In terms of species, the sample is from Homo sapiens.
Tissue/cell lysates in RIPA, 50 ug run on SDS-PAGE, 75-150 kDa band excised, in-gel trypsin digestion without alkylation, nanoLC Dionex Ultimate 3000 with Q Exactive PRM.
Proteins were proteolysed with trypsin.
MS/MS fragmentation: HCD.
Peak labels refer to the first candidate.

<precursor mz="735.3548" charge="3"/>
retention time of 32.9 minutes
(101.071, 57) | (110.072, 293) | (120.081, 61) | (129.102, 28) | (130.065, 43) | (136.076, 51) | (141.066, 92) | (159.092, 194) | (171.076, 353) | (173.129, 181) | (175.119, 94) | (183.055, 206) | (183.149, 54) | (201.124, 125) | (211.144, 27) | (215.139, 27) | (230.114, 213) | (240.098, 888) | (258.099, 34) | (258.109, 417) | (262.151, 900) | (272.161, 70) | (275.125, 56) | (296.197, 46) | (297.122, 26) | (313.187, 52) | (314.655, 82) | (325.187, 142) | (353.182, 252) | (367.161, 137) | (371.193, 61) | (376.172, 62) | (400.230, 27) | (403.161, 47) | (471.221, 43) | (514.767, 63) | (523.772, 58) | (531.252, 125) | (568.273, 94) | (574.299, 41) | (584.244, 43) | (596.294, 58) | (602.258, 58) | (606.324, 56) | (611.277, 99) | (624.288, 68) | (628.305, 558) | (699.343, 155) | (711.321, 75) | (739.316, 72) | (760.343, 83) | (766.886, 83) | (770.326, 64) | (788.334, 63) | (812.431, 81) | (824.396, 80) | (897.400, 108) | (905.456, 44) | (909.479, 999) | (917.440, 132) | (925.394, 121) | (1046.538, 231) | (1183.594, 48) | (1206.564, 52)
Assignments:
| m/z | ion |
|---|---|
| 110.072 | Imm-H |
| 120.081 | Imm-F |
| 159.092 | Imm-W |
| 171.076 | b2 |
| 173.129 | SI-CO internal |
| 175.119 | y1 |
| 183.149 | PL-CO internal |
| 201.124 | SI internal |
| 211.144 | PL internal |
| 230.114 | a3 |
| 240.098 | b3-H2O |
| 258.109 | b3 |
| 262.151 | y2 |
| 272.161 | ASI internal |
| 275.125 | HH internal |
| 314.655 | y6++ |
| 353.182 | b4-H2O |
| 367.161 | PPGD internal |
| 371.193 | b4 |
| 376.172 | THH internal |
| 403.161 | WDT internal |
| 514.767 | y10-H2O++ |
| 523.772 | y10++ |
| 531.252 | y5 |
| 611.277 | y6-NH3 |
| 628.305 | y6 |
| 699.343 | y7 |
| 766.886 | y14++ |
| 812.431 | y8 |
| 824.396 | y15++ |
| 909.479 | y9 |
| 917.440 | y16++ |
| 1046.538 | y10 |
| 1183.594 | y11 |
Best candidate: [+42.0106]-GASIWDTFTHHPLAPPGDSR
Estimated confidence: 99%
Modifications: acetylation on the N-terminus; Precursor error: -0.9 ppm; Bonds covered: 14 of 19; Protein's organism: Homo sapiens; Precursor neutral mass: 2203.043 Da; Stretches of unproven order: G1-A2, T7-T9, P16-D18